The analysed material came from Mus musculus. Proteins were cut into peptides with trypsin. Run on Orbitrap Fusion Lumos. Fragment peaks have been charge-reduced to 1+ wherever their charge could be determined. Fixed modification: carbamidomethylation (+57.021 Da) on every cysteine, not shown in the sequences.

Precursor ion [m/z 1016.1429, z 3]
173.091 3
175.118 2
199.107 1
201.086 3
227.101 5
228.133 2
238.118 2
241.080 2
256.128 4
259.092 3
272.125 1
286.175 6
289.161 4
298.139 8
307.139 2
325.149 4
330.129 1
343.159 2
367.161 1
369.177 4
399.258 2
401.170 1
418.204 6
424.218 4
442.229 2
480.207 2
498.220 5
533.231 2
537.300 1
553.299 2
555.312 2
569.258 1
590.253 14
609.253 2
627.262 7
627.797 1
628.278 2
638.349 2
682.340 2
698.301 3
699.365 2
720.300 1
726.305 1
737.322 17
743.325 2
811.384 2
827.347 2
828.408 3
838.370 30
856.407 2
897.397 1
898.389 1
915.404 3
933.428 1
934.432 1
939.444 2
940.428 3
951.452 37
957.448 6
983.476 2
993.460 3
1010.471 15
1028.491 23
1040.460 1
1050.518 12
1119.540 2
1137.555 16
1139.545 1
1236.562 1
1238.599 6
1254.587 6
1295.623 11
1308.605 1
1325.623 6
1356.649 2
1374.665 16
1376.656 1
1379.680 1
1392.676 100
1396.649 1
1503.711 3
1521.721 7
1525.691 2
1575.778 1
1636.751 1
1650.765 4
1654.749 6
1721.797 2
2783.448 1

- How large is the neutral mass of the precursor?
  Multiplying (m/z − 1.00728) by 3 gives a neutral mass of 3045.407 Da.

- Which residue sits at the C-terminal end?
  It is arginine (R).

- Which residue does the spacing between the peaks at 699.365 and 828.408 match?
  The residue matching the gap of 129.043 is glutamate (E), residue mass 129.043.

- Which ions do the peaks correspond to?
  175.118 = y1 | 289.161 = y2 | 418.204 = y3 | 533.231 = y4 | 590.253 = y5 | 737.322 = y6 | 838.370 = y7 | 951.452 = y8 | 1050.518 = y9 | 1137.555 = y10 | 1238.599 = y11 | 1295.623 = y12 | 1392.676 = y13 | 1521.721 = y14 | 1650.765 = y15 | 1721.797 = y16 | 173.091 = b2 | 286.175 = b3 | 399.258 = b4 | 699.365 = b7 | 828.408 = b8 | 957.448 = b9 | 1028.491 = b10 | 1254.587 = b12 | 1325.623 = b13 | 1396.649 = b14 | 1525.691 = b15 | 1654.749 = b16 | 720.300 = y6-NH3 | 934.432 = y8-NH3 | 1119.540 = y10-H2O | 1374.665 = y13-H2O | 1503.711 = y14-H2O | 553.299 = b6-NH3 | 682.340 = b7-NH3 | 811.384 = b8-NH3 | 939.444 = b9-H2O | 940.428 = b9-NH3 | 1236.562 = b12-H2O | 1308.605 = b13-NH3 | 1636.751 = b16-H2O | 1010.471 = prec-NH3^3 | 199.107 = internal-PE-CO | 201.086 = internal-EA | 227.101 = internal-PE | 238.118 = internal-PGT-H2O | 241.080 = internal-EE-H2O | 256.128 = internal-PGT | 259.092 = internal-EE | 272.125 = internal-EAA | 298.139 = internal-EAP | 330.129 = internal-EEA | 343.159 = internal-PGTS | 369.177 = internal-APEA | 442.229 = internal-PGTSV | 498.220 = internal-PEAAE | 555.312 = internal-PGTSVL | 627.262 = internal-PEAAEE

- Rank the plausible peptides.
  TALLGNEEEAPEAAEEPGTSVLTFGDENR (0.99)

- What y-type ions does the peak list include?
  y1, y2, y3, y4, y5, y6, y7, y8, y9, y10, y11, y12, y13, y14, y15 and y16.

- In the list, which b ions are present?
  b2, b3, b4, b7, b8, b9, b10, b12, b13, b14, b15 and b16.

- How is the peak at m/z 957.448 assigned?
  The signal at m/z 957.448 corresponds to b9, namely the first 9 residues (TALLGNEEE), charge 1+.

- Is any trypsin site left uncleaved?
  The peptide contains none.